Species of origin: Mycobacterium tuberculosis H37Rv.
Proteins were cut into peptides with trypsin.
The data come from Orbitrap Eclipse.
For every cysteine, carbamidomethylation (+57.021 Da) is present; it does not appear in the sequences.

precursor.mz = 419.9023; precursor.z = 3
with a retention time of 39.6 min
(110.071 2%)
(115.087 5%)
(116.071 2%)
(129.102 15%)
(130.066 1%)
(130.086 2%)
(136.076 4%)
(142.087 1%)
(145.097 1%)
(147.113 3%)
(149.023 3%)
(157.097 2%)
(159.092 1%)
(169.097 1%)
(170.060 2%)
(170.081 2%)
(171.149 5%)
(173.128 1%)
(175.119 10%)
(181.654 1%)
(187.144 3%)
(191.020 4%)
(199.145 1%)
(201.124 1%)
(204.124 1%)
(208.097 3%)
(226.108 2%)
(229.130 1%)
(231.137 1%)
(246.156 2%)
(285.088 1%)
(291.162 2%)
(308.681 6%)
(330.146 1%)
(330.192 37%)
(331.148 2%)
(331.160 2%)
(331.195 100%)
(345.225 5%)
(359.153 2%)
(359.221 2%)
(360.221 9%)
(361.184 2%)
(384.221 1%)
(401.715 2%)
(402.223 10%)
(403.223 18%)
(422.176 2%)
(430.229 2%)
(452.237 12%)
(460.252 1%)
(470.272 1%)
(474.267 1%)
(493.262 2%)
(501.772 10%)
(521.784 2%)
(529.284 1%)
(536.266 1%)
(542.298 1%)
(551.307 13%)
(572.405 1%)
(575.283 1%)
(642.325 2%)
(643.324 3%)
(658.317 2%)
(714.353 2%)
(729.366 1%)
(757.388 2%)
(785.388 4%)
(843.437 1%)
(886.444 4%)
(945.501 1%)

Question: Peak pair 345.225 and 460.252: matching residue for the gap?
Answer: Spacing 115.027 -> aspartate (D), residue mass 115.027.

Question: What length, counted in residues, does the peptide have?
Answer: 12 residues long.

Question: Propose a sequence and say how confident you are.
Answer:
1) GVVVTADRDVAR	0.99

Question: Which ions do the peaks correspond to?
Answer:
129.102 → a_2
157.097 → b_2
175.119 → y_1
229.130 → y_2-17
246.156 → y_2
308.681 → y_5(2+)
345.225 → y_3
401.715 → y_7(2+)
452.237 → y_8(2+)
460.252 → y_4
493.262 → y_9-17(2+)
501.772 → y_9(2+)
542.298 → b_11(2+)
551.307 → y_10(2+)
714.353 → y_6-17
785.388 → y_7-17
886.444 → y_8-17

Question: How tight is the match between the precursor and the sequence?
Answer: Calculated m/z 419.9018 implies an error of +1.1 ppm.

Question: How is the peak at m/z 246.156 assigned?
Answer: m/z 246.156 = y_2; the last 2 residues (AR), charge 1+.